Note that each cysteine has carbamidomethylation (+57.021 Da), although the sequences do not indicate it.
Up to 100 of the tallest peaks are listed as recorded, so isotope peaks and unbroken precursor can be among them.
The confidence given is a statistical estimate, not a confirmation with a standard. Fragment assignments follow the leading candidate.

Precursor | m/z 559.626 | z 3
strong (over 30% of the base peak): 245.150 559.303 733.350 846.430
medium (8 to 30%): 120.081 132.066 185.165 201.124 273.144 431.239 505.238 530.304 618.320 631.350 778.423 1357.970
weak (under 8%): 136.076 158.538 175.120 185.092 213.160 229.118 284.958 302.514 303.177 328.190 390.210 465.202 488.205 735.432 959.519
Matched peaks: 175.120 y1 +R, 303.177 y3 +GA, 431.239 y4 +Q, 530.304 y5 +V, 631.350 y6 +T, 778.423 y7 +F, 213.160 b2 +VL, 328.190 b3 +D, 185.165 a2, 120.081 imm. F
Best candidate: VLDLQDNTFTVQGAR (confident)
PTMs: none | Chemical formula: C72H117N21O25 | Monoisotopic mass: 1675.8529 Da | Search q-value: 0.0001

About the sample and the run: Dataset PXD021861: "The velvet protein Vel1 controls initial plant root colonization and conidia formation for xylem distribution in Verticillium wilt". The material is from Verticillium dahliae JR2. Conditions of this sample: strain: JR2; material: mycelium; medium: potato dextrose medium; time: 72 h growth; extract: GFP-Trap affinity pull-down. The proteins underwent trypsin digestion. These spectra were measured on Q Exactive HF. Fragment peaks have been charge-reduced to 1+ wherever their charge could be determined.